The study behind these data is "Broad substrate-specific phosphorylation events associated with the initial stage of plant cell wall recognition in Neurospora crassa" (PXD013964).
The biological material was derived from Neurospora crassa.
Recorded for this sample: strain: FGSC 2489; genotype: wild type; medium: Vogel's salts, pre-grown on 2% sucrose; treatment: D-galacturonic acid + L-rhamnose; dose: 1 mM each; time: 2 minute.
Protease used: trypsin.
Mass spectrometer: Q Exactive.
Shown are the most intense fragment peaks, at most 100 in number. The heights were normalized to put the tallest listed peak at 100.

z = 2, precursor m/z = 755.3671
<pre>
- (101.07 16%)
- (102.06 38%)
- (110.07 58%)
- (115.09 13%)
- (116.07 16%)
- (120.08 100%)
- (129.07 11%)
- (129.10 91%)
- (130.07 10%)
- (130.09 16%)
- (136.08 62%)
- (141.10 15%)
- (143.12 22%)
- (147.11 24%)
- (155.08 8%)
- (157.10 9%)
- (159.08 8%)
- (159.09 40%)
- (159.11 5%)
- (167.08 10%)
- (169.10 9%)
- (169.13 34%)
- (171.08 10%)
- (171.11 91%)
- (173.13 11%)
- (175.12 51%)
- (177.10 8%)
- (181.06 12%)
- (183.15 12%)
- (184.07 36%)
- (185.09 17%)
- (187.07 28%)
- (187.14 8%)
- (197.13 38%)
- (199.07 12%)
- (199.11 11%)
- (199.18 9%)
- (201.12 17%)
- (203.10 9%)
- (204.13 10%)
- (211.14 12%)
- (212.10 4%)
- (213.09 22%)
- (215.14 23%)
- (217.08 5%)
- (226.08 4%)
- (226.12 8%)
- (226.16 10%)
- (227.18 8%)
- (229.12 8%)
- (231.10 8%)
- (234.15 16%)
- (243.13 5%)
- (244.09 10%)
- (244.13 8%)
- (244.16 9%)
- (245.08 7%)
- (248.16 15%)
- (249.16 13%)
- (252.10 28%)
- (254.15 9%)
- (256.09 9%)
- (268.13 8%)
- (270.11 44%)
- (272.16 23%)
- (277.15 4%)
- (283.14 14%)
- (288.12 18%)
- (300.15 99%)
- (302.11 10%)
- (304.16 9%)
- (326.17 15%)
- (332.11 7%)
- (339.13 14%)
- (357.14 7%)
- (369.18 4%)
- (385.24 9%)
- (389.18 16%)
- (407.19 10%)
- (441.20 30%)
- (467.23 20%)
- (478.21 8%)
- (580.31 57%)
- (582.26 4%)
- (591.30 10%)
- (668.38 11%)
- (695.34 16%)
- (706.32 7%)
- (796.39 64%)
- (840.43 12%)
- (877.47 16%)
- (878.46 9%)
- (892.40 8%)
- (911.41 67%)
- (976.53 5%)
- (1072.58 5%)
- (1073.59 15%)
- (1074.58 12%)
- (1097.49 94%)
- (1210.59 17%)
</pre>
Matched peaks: y1 +R 175.12 | y2 +E 304.16 | y3 +Y 467.23 | y4 +L 580.31 | y5 +D 695.34 | y6 +T 796.39 | y7 +D 911.41 | y8 +W 1097.49 | y9 +I 1210.59 | b2 +LG 171.11 | b3 +E 300.15 | a2 143.12 | a3 272.16 | internal DTD 332.11 | imm. E 102.06 | imm. Y 136.08 | imm. W 159.09
Match: LGEIWDTDLYER
Match confidence: confident
PTMs: none | Monoisotopic mass: 1508.7147 Da | Precursor error: +3.3 ppm | Backbone bonds with an ion: 10 of 11 | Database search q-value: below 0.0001 | Protein: U2 snRNP component prp10 (NCU03042, Q7SDG6) | Location: 44-55 | Species: Neurospora crassa | Measured neutral mass: 1508.720 Da | Stretches of unproven order: L1-G2